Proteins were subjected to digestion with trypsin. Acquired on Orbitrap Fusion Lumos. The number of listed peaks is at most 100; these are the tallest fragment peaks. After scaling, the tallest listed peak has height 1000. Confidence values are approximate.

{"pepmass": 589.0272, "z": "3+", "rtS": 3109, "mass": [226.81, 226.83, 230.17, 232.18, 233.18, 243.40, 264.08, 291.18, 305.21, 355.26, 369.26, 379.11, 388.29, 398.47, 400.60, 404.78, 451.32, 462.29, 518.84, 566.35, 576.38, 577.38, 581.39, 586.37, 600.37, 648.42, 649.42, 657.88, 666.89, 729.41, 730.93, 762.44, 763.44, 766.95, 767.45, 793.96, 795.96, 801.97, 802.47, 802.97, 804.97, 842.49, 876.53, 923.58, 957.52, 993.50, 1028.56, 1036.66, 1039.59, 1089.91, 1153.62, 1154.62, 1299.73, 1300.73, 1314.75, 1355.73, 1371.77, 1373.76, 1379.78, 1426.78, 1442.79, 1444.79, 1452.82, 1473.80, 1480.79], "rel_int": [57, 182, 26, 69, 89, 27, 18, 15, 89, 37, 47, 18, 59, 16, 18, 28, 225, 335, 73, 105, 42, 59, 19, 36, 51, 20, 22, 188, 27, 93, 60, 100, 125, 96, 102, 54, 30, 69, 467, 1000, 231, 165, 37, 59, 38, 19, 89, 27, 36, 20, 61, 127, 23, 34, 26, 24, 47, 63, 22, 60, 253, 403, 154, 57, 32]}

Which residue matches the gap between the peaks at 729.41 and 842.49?
Observed 113.08, residue mass 113.08, matched to leucine or isoleucine (L/I).

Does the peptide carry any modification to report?
Reportable modification: yes; a TMTpro tag on the N-terminus, a TMTpro tag on K1 and a TMTpro tag on K7.

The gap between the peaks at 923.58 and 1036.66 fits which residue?
Peak-to-peak difference 113.08; matches leucine or isoleucine (L/I), residue mass 113.08.

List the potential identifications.
[TMTpro]-K[TMTpro]ADLYDK[TMTpro]
Confidence: 0.99

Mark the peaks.
| m/z | ion |
|---|---|
| 305.21 | whole tag |
| 369.26 | b1(2+) |
| 404.78 | b2(2+) |
| 451.32 | y1 |
| 462.29 | b3(2+) |
| 518.84 | b4(2+) |
| 566.35 | y2 |
| 600.37 | b5(2+) |
| 657.88 | b6(2+) |
| 729.41 | y3 |
| 842.49 | y4 |
| 923.58 | b3 |
| 957.52 | y5 |
| 1028.56 | y6 |
| 1036.66 | b4 |
| 1314.75 | b6 |

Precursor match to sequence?
The theoretical m/z is 589.0274, which gives an error of -0.3 ppm.

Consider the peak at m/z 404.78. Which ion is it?
Peak m/z 404.78 -> b2(2+): the first 2 residues (KA), charge 2+.

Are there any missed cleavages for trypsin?
1 found, after K1.

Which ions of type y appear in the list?
y1, y2, y3, y4, y5 and y6.